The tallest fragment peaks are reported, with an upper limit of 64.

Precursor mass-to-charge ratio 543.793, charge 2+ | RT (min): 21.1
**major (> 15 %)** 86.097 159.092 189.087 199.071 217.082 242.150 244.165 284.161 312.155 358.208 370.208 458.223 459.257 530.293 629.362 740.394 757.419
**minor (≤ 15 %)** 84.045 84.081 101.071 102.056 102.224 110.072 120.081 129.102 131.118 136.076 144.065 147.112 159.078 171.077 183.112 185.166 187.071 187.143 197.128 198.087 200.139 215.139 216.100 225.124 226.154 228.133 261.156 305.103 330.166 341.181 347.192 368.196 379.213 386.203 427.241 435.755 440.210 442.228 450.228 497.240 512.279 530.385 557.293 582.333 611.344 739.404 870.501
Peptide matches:
- DTLQVATNPK, probability 99%
Modifications: none
Molecular formula: C46H79N13O17
Monoisotopic mass: 1085.5717 Da
Backbone bonds with an ion: 8 of 9
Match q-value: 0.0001
Stretches of unproven order: D1-T2
Peaks accounted for: [(147.11, "y1"), (244.17, "y2"), (358.21, "y3"), (459.26, "y4"), (530.29, "y5"), (629.36, "y6"), (757.42, "y7"), (379.21, "y7++"), (870.50, "y8"), (435.76, "y8++"), (217.08, "b2"), (330.17, "b3"), (458.22, "b4"), (557.29, "b5"), (129.10, "y1-H2O"), (226.15, "y2-H2O"), (341.18, "y3-NH3"), (442.23, "y4-NH3"), (512.28, "y5-H2O"), (611.34, "y6-H2O"), (739.40, "y7-H2O"), (740.39, "y7-NH3"), (370.21, "y7-H2O++"), (427.24, "y8-NH3++"), (199.07, "b2-H2O"), (312.16, "b3-H2O"), (440.21, "b4-H2O"), (189.09, "a2"), (187.14, "int. TL-CO"), (197.13, "int. TL-H2O"), (198.09, "int. TN-H2O"), (200.14, "int. QV-CO"), (215.14, "int. TL"), (216.10, "int. TN"), (228.13, "int. QV"), (242.15, "int. LQ"), (386.20, "int. VATN"), (84.05, "immonium Q-NH3"), (84.08, "immonium K-NH3"), (86.10, "immonium L/I"), (101.07, "immonium Q")]

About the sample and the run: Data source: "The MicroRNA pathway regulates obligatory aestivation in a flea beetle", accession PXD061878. Organism: Psylliodes chrysocephalus. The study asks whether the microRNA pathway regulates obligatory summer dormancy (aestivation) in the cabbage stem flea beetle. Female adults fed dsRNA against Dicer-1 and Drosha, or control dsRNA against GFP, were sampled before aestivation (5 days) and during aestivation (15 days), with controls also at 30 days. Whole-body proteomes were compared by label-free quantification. The sample: material: whole body, adult females (pool of 4). Digestion protease: trypsin. MS/MS on Q Exactive, fragmentation by HCD.